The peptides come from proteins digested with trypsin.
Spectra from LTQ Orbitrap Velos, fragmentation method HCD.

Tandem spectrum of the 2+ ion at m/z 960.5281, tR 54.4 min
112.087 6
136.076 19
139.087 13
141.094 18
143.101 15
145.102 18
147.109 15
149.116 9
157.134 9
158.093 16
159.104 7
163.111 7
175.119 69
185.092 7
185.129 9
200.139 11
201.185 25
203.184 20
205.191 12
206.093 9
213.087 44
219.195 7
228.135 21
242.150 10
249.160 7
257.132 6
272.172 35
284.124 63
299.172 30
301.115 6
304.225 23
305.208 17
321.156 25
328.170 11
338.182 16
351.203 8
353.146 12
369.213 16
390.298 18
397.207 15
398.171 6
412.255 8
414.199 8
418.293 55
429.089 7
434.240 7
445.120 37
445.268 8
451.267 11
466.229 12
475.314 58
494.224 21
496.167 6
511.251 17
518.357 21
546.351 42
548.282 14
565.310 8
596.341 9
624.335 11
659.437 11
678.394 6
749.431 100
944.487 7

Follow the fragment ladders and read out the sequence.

Precursor (2+) at m/z 960.5281: neutral mass 1919.042 Da.

y series, C-terminal end first, starting from the mass of water plus a proton (19.018):
y1 175.119: +156.101 = R
y2 338.182: +163.063 = Y
y3 451.267: +113.085 = L/I
y4 565.310: +114.043 = N
y5 678.394: +113.084 = L/I
y6 749.431: +71.037 = A
Spacing between the final y ion and MH+: 1170.62 = residues left unassigned

b series read N-terminus first; origin at a proton (1.007):
b1 418.293: +417.286 = L/I with the terminal +304.21
b2 475.314: +57.021 = G
b3 546.351: +71.037 = A
b4 659.437: +113.086 = L/I

Joining the ladders at b 659.437 and y 749.431: 512.19 = residues left unassigned

Combined: [iTRAQ8plex]-LGAL[512.19 Da]ALNLYR. These steps give only the mass of each gap. Read L as L or I.

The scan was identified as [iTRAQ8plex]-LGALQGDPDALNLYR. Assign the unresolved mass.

512.19: QGDPD, 512.187 by calculation
Whole peptide: calculated 1919.042 Da, measured 1919.042.

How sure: 99%
Peak identities:
ion	m/z
imm R-NH3	112.087
imm Y	136.076
AL-CO internal	157.134
y1-NH3	158.093
y1	175.119
DP-CO internal	185.092
AL internal	185.129
LN-CO internal	200.139
DP internal	213.087
LN internal	228.135
LQ internal	242.150
PDA internal	284.124
LQG internal	299.172
QGD internal	301.115
tag ion	305.208
y2-NH3	321.156
y2	338.182
a1	390.298
PDAL internal	397.207
QGDP internal	398.171
ALNL internal	412.255
LQGD internal	414.199
b1	418.293
y3-NH3	434.240
y3	451.267
b2	475.314
PDALN internal	511.251
a3	518.357
b3	546.351
y4-NH3	548.282
y4	565.310
PDALNL internal	624.335
b4	659.437
y5	678.394
y6	749.431
y8-NH3	944.487